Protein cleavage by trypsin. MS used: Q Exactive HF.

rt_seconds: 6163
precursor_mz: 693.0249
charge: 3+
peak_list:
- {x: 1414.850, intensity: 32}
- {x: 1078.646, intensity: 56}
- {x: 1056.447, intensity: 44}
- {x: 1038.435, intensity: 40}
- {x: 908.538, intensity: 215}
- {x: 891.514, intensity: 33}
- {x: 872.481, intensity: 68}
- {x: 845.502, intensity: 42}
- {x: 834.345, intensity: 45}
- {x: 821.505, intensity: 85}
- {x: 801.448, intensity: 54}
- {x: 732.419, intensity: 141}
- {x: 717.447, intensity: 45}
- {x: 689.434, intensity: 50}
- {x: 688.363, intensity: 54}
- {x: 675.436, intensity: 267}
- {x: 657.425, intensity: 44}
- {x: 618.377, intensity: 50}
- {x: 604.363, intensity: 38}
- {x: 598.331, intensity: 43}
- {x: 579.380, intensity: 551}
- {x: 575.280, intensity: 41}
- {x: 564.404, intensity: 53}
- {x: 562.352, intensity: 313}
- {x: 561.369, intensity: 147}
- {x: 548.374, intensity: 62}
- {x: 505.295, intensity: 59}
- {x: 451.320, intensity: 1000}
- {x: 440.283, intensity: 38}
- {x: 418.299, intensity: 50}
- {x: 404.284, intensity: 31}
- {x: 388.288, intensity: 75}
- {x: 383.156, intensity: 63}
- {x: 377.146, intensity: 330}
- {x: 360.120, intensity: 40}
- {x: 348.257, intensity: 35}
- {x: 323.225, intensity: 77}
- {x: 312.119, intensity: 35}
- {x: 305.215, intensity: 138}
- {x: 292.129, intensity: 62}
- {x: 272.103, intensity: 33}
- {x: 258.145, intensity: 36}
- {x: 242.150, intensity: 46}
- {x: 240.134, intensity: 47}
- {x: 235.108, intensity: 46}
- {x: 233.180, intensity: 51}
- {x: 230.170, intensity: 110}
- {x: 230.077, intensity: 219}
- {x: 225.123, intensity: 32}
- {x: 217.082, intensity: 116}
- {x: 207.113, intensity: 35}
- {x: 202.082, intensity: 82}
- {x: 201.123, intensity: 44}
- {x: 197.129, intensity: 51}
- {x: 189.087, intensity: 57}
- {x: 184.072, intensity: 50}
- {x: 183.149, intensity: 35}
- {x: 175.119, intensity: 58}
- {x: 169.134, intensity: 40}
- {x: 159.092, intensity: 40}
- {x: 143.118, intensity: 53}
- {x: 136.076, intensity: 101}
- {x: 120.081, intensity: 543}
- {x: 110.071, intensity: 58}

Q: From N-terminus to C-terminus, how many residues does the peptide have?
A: Peptide length = 16 residues.

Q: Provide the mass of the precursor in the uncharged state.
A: Mass (neutral) 2076.053 Da, computed as (m/z − 1.00728) × 3.

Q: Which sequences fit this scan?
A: NDFMGSLSFGISELQK(+304.21), 99%

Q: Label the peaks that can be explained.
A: 120.081 imm(F); 189.087 internal-SE-CO; 201.123 internal-SL; 202.082 a2; 207.113 internal-SF-CO; 217.082 internal-SE; 230.077 b2; 235.108 internal-SF; 240.134 internal-GSL-H2O; 242.150 internal-LQ; 258.145 internal-GSL; 292.129 internal-SFG; 305.215 intact tag; 360.120 b3-NH3; 377.146 b3; 451.320 y1; 561.369 y2-H2O; 562.352 y2-NH3; 579.380 y2; 675.436 y3-NH3; 821.505 y4; 834.345 b8-H2O; 891.514 y5-NH3; 908.538 y5; 1038.435 b10-H2O; 1056.447 b10; 1078.646 y7